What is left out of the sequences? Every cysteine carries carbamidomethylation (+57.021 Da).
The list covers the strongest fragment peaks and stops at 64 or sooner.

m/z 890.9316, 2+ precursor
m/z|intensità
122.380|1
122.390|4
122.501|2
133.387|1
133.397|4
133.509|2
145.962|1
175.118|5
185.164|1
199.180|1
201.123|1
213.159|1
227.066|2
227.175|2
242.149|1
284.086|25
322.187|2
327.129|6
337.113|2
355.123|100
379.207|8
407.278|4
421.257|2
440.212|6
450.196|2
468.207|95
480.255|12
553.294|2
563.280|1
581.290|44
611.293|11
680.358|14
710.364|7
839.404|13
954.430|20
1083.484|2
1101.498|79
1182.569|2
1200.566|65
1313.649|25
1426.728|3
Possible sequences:
  EN(-nh3)GALLVFDEVMTGFR | 70%
Observed mass: 1779.849 Da
Assignments: y1 at 175.118 | internal-LV-CO at 185.164 | internal-LL-CO at 199.180 | internal-LV at 213.159 | b2 at 227.066 | internal-LL at 227.175 | internal-GAL at 242.149 | b3 at 284.086 | y2 at 322.187 | a4 at 327.129 | b4-H2O at 337.113 | b4 at 355.123 | y3 at 379.207 | a5 at 440.212 | b5-H2O at 450.196 | b5 at 468.207 | y4 at 480.255 | a6 at 553.294 | b6-H2O at 563.280 | b6 at 581.290 | y5 at 611.293 | b7 at 680.358 | y6 at 710.364 | y7 at 839.404 | y8 at 954.430 | y9-H2O at 1083.484 | y9 at 1101.498 | y10 at 1200.566 | y11 at 1313.649 | y12 at 1426.728

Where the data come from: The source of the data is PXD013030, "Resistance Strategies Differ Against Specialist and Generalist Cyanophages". Experimental condition: organism: Synechococcus; treatment: cyanophage infection. Protein cleavage by trypsin. Acquired on Q Exactive with HCD.